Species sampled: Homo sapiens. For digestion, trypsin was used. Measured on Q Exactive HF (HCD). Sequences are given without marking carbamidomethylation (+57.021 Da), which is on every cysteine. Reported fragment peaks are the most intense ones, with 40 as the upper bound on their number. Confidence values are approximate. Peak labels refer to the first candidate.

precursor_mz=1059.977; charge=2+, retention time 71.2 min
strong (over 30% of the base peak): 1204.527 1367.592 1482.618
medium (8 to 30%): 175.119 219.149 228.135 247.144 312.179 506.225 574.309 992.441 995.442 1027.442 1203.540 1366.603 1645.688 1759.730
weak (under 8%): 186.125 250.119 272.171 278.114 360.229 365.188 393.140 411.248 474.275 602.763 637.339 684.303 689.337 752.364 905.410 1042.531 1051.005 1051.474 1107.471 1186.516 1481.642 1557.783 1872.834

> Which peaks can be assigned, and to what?
175.119 -> y1, 219.149 -> a2, 228.135 -> internal IN, 247.144 -> b2, 250.119 -> internal NY-28, 278.114 -> internal NY, 312.179 -> y2, 360.229 -> b3, 393.140 -> internal NYD, 411.248 -> y3, 474.275 -> b4, 506.225 -> internal INYD, 574.309 -> y4, 602.763 -> y10^2, 637.339 -> b5, 684.303 -> y11^2, 689.337 -> y5, 752.364 -> b6, 905.410 -> y7, 992.441 -> y8, 995.442 -> b8-17, 1051.474 -> precursor-17^2, 1107.471 -> y9, 1186.516 -> y10-18, 1204.527 -> y10, 1367.592 -> y11, 1482.618 -> y12, 1645.688 -> y13, 1759.730 -> y14, 1872.834 -> y15

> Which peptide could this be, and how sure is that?
FVINYDYPN(deam)SSEDYVHR
Estimated probability: 0.99

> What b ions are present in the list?
b2, b3, b4, b5 and b6.

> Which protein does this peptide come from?
Probable ATP-dependent RNA helicase DDX17 (DDX17, Q92841), residues 489 to 505.

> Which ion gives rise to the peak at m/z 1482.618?
Peak m/z 1482.618 -> y12: the last 12 residues (DYPNSSEDYVHR), charge 1+.